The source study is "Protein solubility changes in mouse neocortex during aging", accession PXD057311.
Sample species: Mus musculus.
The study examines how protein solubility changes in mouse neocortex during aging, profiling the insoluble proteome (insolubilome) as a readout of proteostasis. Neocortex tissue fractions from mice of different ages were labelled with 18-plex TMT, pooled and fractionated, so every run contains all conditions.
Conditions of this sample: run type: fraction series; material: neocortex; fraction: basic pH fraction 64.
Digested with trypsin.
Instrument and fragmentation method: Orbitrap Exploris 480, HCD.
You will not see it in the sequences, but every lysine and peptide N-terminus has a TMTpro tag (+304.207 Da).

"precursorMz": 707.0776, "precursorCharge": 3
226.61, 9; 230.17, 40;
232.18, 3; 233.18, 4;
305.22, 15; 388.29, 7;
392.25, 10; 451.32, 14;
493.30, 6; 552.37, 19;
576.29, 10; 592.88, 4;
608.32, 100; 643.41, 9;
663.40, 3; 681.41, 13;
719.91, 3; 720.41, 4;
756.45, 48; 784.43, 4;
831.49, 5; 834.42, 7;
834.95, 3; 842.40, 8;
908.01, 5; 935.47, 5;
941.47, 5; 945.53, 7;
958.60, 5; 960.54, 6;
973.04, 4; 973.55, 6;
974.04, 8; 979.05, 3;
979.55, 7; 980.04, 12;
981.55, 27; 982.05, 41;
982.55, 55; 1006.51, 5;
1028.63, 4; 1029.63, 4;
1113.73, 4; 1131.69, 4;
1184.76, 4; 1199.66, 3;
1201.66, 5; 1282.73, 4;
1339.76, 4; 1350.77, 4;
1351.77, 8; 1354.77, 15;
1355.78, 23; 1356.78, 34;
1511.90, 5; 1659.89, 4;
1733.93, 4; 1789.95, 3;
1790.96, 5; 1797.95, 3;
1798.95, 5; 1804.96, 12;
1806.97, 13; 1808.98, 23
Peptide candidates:
1. STDPETAKETK [near certain]
Chemical formula: C73[13C]21H158N16[15N]6O31
Theoretical neutral mass: 2118.1990 Da
Precursor error: +5.6 ppm
Intensity explained: 40%
Taxon: Mus musculus
Residues the ladder does not order: P4-E5
Fragment assignments: 305.22 = intact tag; 392.25 = b1; 451.32 = y1; 493.30 = b2; 552.37 = y2; 592.88 = y5^2; 608.32 = b3; 643.41 = y6^2; 663.40 = y3-H2O; 681.41 = y3; 719.91 = b8^2; 720.41 = b8^2 isotope; 756.45 = y8^2; 784.43 = b9^2; 831.49 = PETAK internal; 834.42 = b5; 834.95 = b10^2; 935.47 = b6; 960.54 = PETAKE internal; 1006.51 = b7; 1113.73 = y4; 1184.76 = y5; 1511.90 = y8